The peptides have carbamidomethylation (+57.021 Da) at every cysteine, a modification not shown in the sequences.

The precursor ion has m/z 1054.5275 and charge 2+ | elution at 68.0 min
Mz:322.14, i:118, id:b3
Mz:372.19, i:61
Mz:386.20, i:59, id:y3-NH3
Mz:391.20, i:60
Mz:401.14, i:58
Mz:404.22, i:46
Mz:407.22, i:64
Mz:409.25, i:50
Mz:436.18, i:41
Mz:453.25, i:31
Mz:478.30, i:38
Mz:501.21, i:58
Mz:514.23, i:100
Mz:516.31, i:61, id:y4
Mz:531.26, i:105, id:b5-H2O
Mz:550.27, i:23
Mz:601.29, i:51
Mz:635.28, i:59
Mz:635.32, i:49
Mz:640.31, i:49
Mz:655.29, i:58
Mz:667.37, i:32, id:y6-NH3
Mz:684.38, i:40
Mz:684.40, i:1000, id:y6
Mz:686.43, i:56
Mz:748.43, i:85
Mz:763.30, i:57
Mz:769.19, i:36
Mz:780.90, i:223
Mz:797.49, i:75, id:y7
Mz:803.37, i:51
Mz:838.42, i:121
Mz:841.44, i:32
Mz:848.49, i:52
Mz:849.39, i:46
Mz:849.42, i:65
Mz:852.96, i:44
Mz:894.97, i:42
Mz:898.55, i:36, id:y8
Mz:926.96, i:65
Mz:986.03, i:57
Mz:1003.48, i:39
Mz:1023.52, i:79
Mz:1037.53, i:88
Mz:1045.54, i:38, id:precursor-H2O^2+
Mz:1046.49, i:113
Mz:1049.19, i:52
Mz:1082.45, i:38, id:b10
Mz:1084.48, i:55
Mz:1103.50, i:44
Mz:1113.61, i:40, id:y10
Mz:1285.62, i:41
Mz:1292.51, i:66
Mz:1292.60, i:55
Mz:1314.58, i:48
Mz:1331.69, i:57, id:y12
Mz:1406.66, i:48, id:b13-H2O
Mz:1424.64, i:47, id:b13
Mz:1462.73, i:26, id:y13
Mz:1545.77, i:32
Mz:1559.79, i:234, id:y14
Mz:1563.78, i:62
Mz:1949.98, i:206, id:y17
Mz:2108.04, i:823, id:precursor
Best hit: GTYLNPMAM[Oxidation]SQTLPALQQK
ID confidence: near certain, 98%
Mods: oxidation on M9
Chemical formula: C91H150N24O29S2
Theoretical neutral mass: 2107.0442 Da
Precursor error: -1.8 ppm
Matched intensity: 53%

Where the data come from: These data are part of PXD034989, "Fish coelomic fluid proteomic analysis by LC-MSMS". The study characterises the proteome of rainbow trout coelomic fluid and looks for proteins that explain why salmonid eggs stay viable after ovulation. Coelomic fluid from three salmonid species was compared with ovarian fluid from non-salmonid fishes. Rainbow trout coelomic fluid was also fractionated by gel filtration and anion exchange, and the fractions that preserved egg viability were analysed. The peptides come from proteins digested with trypsin. The experiment used timsTOF Pro as its mass spectrometer.